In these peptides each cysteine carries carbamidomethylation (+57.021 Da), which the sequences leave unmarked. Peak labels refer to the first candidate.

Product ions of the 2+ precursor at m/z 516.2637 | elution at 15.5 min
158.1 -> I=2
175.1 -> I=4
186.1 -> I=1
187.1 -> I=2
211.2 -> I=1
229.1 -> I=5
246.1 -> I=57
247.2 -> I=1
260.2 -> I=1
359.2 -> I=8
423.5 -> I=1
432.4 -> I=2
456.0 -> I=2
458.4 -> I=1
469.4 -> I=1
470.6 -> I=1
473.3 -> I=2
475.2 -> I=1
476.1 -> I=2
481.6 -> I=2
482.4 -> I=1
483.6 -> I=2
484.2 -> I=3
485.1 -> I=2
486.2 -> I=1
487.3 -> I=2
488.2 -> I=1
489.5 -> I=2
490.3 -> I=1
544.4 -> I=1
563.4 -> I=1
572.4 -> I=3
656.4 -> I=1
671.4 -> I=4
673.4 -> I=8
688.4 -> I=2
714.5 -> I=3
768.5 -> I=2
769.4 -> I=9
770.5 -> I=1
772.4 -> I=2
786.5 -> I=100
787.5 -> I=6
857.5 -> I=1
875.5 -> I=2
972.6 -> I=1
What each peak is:
175.1,y1
246.1,y2
673.4,y6
875.5,y8
359.2,b3
572.4,b5
671.4,b6
786.5,b7
229.1,y2-NH3
768.5,b7-H2O
769.4,b7-NH3
787.5,b7 iso1
What it could be:
- RSDNVVDAR [99%]
Modified residues: none | Precursor error: -2.6 ppm | Intensity explained: 80% | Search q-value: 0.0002 | Neutral mass: 1030.513 Da

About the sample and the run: The enzyme used for digestion was trypsin. Expect fragment mass errors of up to 0.5 m/z.